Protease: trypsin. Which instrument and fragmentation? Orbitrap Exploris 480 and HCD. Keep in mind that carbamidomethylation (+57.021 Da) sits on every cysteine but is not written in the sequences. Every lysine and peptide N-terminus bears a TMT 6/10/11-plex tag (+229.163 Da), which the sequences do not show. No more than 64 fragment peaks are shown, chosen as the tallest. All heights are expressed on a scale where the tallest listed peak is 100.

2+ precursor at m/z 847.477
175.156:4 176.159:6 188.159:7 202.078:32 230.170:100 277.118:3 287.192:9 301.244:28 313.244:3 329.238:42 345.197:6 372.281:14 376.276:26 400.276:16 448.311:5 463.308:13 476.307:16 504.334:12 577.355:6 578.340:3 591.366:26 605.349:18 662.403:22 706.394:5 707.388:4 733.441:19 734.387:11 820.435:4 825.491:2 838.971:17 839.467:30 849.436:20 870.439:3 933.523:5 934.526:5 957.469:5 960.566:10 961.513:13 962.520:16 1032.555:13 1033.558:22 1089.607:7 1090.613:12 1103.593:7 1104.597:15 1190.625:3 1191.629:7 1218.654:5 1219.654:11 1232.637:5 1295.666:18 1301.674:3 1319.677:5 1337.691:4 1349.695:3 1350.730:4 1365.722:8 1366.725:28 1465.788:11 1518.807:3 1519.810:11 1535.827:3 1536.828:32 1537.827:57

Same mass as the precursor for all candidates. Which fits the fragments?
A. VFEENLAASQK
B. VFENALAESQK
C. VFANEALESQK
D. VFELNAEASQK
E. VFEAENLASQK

VFEENLAASQK, labeled A.

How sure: 99%
Assignments: 230.170 is cleaved tag; 301.244 is a1; 329.238 is b1; 376.276 is y1; 448.311 is a2; 476.307 is b2; 504.334 is y2; 577.355 is a3; 591.366 is y3; 605.349 is b3; 662.403 is y4; 706.394 is a4; 733.441 is y5; 734.387 is b4; 838.971 is p-NH3(2+); 839.467 is p-NH3(2+)+i; 933.523 is a6; 934.526 is a6+i; 960.566 is y7; 961.513 is b6; 1032.555 is b7; 1089.607 is y8; 1103.593 is b8; 1190.625 is b9; 1218.654 is y9; 1365.722 is y10